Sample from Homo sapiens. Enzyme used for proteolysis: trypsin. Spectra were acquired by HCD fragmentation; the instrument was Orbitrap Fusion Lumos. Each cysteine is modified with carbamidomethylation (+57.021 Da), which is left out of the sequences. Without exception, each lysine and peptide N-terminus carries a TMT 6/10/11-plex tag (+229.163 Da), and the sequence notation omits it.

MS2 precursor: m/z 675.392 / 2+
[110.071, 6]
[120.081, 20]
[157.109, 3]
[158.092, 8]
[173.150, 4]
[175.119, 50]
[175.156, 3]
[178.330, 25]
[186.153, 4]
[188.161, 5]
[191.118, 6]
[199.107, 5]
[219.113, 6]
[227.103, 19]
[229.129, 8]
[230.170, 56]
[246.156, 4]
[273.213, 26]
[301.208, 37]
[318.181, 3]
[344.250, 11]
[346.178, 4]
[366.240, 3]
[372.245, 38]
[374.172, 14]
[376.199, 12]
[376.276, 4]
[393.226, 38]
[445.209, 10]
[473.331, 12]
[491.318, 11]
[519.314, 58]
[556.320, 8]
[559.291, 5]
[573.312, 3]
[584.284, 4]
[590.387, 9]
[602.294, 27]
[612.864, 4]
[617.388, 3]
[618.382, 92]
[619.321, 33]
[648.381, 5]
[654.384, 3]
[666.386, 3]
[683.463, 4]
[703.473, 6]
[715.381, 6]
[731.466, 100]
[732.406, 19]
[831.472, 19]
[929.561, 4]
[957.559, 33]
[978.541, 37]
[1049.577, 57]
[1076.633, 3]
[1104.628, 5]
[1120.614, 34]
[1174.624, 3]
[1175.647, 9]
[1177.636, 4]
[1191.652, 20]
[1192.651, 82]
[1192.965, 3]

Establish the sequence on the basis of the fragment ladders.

Precursor m/z = 675.392, charge = 2+, neutral mass = 1348.769 Da.

y series read C-terminus first; origin at water plus a proton (19.018):
y1 175.119: +156.101 = R
y2 246.156: +71.037 = A
y3 393.226: +147.070 = F
y5 619.321: +226.095 = possibly E + P (order not shown)
y6 732.406: +113.085 = L/I
y7 831.472: +99.066 = V
y8 978.541: +147.069 = F
y9 1049.577: +71.036 = A
Remaining mass between the last y ion and MH+: 300.20 = A with the terminal +229.16

b series, N-terminal residue first, counted from a proton (1.007):
b1 301.208: +300.201 = A with the terminal +229.16
b2 372.245: +71.037 = A
b3 519.314: +147.069 = F
b4 618.382: +99.068 = V
b5 731.466: +113.084 = L/I
b7 957.559: +226.093 = possibly E + P (order not shown)
b8 1104.628: +147.069 = F
From the last b ion to the whole peptide (MH+ - H2O): 227.14 = possibly A + R, or L/I + N, or Q + V (order not shown)

So far the sequence reads AAFVL(226.093 Da)FAR, with masses in place of the unread parts. Leu and Ile weigh the same, so both are written L.

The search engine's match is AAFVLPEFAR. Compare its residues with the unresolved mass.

- PE: calculated 226.095, observed 226.093
The whole peptide comes to 1348.771 Da, against 1348.769 measured.

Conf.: 99%
Labelled peaks: {"imm. F": 120.081, "y1-H2O": 157.109, "y1-NH3": 158.092, "y1": 175.119, "internal AF-CO": 191.118, "internal PE-CO": 199.107, "internal AF": 219.113, "internal PE": 227.103, "y2-NH3": 229.129, "whole tag": 230.170, "y2": 246.156, "a1": 273.213, "b1": 301.208, "internal AFV": 318.181, "a2": 344.250, "b2": 372.245, "internal PEF": 374.172, "y3-NH3": 376.199, "y3": 393.226, "internal PEFA": 445.209, "a3": 491.318, "b3": 519.314, "a4": 590.387, "y5-NH3": 602.294, "b4": 618.382, "y5": 619.321, "precursor-H2O++": 666.386, "a5": 703.473, "y6-NH3": 715.381, "b5": 731.466, "y6": 732.406, "y7": 831.472, "a7": 929.561, "b7": 957.559, "y8": 978.541, "y9": 1049.577, "a8": 1076.633, "b8": 1104.628}